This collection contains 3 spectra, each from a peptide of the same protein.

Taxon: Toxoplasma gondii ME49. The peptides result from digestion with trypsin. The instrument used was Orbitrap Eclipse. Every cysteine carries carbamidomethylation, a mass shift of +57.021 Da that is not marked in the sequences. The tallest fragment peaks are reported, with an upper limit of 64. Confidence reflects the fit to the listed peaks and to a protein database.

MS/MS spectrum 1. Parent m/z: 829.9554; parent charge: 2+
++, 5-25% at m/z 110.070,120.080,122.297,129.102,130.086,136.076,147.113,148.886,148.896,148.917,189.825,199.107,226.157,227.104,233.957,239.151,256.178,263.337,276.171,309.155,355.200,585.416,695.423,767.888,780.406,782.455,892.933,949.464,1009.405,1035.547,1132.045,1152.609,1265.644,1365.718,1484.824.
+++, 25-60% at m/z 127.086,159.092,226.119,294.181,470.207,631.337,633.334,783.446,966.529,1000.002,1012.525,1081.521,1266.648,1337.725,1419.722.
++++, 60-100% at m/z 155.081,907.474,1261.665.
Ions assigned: 147.113 is y(1) +K | 294.181 is y(2) +F | 780.406 is y(6) | 256.178 is b(2) +VR | 695.423 is b(7) | 782.455 is b(8) +S | 966.529 is b(10) +PS | 1152.609 is b(11) +W | 1266.648 is b(12) +N | 1365.718 is b(13) +V | 129.102 is y(1)-H2O | 130.086 is y(1)-NH3 | 276.171 is y(2)-H2O | 239.151 is b(2)-NH3 | 1337.725 is a(13) | 120.080 is F immonium | 159.092 is W immonium
Potential peptides: {"VRPGTIASPSWNVFK": 0.99}
Likely also present: GPATYTLSYDGTPEKPQVLCYK, 3+, precursor 830.07. Ions: 155.081 is b(2) | 226.119 is b(3) | 470.207 is y(3) | 907.474 is y(7) | 1261.665 is y(10) | 1419.722 is y(12)

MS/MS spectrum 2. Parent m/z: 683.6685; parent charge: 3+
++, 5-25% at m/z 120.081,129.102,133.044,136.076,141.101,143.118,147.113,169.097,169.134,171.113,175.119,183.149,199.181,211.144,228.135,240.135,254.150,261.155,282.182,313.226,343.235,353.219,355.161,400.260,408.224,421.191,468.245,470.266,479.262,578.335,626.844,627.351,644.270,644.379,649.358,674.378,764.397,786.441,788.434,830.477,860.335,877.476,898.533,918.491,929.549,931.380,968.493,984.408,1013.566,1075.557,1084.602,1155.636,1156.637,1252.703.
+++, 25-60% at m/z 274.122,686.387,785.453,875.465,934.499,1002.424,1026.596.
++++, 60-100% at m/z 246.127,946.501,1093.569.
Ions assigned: 147.113 is y(1) +K | 261.155 is y(2) +N | 408.224 is y(3) +F | 479.262 is y(4) +A | 240.135 is y(4)++ | 578.335 is y(5) +V | 649.358 is y(6) +A | 764.397 is y(7) +D | 877.476 is y(8) +L | 934.499 is y(9) +G | 644.270 is b(7) | 860.335 is b(9) +TD | 931.380 is b(10) +A | 1002.424 is b(11) +A | 129.102 is y(1)-H2O | 984.408 is b(11)-H2O | 120.081 is F immonium
Potential peptides: {"AGSGDQQTDAAIGLDAVAFNK": 0.99}
Likely also present: IPAADIVPSDIVR, 2+, precursor 683.39. Ions: 175.119 is y(1) | 211.144 is b(2) | 282.182 is b(3) | 353.219 is b(4) | 468.245 is b(5) | 686.387 is y(6) | 785.453 is y(7) | 898.533 is y(8) | 1013.566 is y(9) | 1084.602 is y(10) | 1155.636 is y(11)

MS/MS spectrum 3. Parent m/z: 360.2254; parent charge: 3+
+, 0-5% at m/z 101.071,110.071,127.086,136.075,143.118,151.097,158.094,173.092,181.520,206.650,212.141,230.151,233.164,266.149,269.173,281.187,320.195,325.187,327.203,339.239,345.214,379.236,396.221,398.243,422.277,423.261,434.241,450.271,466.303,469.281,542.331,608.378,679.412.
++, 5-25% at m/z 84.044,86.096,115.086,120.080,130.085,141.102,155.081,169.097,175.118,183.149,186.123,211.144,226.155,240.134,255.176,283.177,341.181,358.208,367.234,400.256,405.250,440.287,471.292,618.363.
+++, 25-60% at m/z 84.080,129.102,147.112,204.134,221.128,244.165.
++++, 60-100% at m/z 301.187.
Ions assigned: 147.112 is y(1) +K | 204.134 is y(2) +G | 301.187 is y(3) +P | 151.097 is y(3)++ | 400.256 is y(4) +V | 471.292 is y(5) +A | 542.331 is y(6) +A | 320.195 is y(7)++ +P | 230.151 is b(2) +TK | 327.203 is b(3) +P | 440.287 is b(4) +L | 269.173 is b(5)++ +P | 608.378 is b(6) +A | 679.412 is b(7) +A | 129.102 is y(1)-H2O | 130.085 is y(1)-NH3 | 186.123 is y(2)-H2O | 283.177 is y(3)-H2O | 212.141 is b(2)-H2O | 422.277 is b(4)-H2O | 423.261 is b(4)-NH3 | 240.134 is internal PAA | 325.187 is internal AVPG | 339.239 is internal KPL | 379.236 is internal PLPA | 450.271 is internal PLPAA | 84.080 is K-NH3 immonium | 86.096 is L/I immonium
Potential peptides: {"TKPLPAAVPGK": 0.99}

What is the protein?
Transmembrane protein (TGME49_312150, A0A125YW17).

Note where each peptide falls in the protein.
AGSGDQQTDAAIGLDAVAFNK (202-222), VRPGTIASPSWNVFK (450-464), TKPLPAAVPGK (478-488).

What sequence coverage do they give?
8%, that is 47 of 567 residues.